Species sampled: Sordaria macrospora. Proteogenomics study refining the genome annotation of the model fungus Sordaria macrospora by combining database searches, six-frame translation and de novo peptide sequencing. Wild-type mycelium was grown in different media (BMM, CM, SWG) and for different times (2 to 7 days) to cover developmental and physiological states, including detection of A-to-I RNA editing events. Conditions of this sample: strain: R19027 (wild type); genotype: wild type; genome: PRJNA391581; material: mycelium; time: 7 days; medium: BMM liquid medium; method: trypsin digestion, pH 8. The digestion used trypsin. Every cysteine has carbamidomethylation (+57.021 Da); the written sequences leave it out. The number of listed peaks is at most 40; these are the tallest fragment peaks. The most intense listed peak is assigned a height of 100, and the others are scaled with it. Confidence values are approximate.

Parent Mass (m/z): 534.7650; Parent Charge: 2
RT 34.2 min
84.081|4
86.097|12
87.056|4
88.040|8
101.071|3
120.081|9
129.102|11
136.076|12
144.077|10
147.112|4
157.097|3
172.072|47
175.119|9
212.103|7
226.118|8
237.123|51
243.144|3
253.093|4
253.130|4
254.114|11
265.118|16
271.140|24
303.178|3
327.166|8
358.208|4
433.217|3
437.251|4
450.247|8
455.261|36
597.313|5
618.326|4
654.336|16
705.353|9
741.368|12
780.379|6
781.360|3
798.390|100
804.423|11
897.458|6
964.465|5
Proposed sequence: NGVGSGFFQR
ID confidence: firm
Other candidates: none close
Chemical formula: C47H69N15O14
Error: +0.6 ppm
Intensity explained: 59%
Bonds covered: 8 of 9
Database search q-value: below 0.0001
Protein: FAD-binding FR-type domain-containing protein (SMACR_02559, A0A8S8ZD95)
Position in protein: 429-438
Protein's organism: Sordaria macrospora
Precursor neutral mass: 1067.515 Da
Residues whose order the peaks leave open: N1-G2
Assignments: 87.056: a1 | 101.071: immonium Q | 120.081: immonium F | 129.102: int GV-CO | 144.077: a2 | 157.097: int GV | 172.072: b2 | 175.119: y1 | 243.144: a3 | 253.130: b3-H2O | 254.114: b3-NH3 | 271.140: b3 | 303.178: y2 | 433.217: y3-NH3 | 450.247: y3 | 597.313: y4 | 654.336: y5 | 741.368: y6 | 780.379: y7-H2O | 781.360: y7-NH3 | 798.390: y7 | 897.458: y8